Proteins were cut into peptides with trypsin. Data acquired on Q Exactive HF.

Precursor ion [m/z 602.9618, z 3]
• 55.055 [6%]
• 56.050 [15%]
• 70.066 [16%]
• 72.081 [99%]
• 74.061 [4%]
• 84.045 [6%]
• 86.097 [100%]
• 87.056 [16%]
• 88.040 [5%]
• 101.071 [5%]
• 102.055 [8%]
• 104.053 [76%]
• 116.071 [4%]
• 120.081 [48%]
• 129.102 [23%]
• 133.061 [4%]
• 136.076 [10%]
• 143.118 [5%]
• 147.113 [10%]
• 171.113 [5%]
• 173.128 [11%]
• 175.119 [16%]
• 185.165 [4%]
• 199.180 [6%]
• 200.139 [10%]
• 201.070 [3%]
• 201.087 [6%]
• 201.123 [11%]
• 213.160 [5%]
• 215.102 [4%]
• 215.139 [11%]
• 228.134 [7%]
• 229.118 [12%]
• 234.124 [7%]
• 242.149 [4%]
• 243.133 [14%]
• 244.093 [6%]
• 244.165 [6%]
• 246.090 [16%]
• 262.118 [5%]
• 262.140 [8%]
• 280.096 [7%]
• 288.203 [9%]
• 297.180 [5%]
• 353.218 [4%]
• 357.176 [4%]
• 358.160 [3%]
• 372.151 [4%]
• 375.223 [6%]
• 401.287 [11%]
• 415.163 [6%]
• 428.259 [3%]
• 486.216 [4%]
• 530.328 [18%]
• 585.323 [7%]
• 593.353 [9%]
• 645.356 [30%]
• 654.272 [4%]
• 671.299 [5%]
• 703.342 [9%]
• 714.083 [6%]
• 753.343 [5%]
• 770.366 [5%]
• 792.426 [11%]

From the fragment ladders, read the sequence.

At charge 3+, a precursor m/z of 602.9618 gives a neutral mass of 1805.864 Da.

y series, C-terminal residue first, counted from water plus a proton (19.018):
y1 175.119: +156.101 = R
y2 288.203: +113.084 = L/I
y3 401.287: +113.084 = L/I
y4 530.328: +129.041 = E
y5 645.356: +115.028 = D
y6 792.426: +147.070 = F
From the last y ion to the whole peptide (MH+): 1014.44 = a stretch of undetermined residues

b series, reading in from the N-terminus, initial value a proton (1.007):
b2 243.133: +242.126 = a gap (could be E + L/I, or K + N, in either order)
b3 357.176: +114.043 = N
b4 486.216: +129.040 = E
b6 671.299: +185.083 = a gap (could be A + N, or G + Q, in either order)
b7 770.366: +99.067 = V

From b 770.366, y 792.426 and the neutral mass: 245.09 = a gap (could be M + N, in either order)

Putting the steps together: [242.126 Da]NE[185.083 Da]V[245.09 Da]FDELLR. This is not a full sequence. Any L could be I.

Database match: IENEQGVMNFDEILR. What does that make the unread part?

242.126 = IE (calculated 242.127)
185.083 = QG (calculated 185.080)
245.09 = MN (calculated 245.083)
The whole peptide comes to 1805.862 Da, against 1805.864 measured.

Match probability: 0.99
Assignments: 175.119 [y1]; 288.203 [y2]; 401.287 [y3]; 530.328 [y4]; 645.356 [y5]; 792.426 [y6]; 243.133 [b2]; 357.176 [b3]; 486.216 [b4]; 671.299 [b6]; 770.366 [b7]; 654.272 [b6-17]; 753.343 [b7-17]; 215.139 [a2]; 234.124 [internal NF-28]; 244.093 [internal EN]; 246.090 [internal MN]; 262.118 [internal NF]; 358.160 [internal DEI]; 372.151 [internal NEQ]; 72.081 [imm V]; 84.045 [imm E-18]; 86.097 [imm L/I]; 87.056 [imm N]; 88.040 [imm D]; 101.071 [imm Q]; 102.055 [imm E]; 104.053 [imm M]; 120.081 [imm F]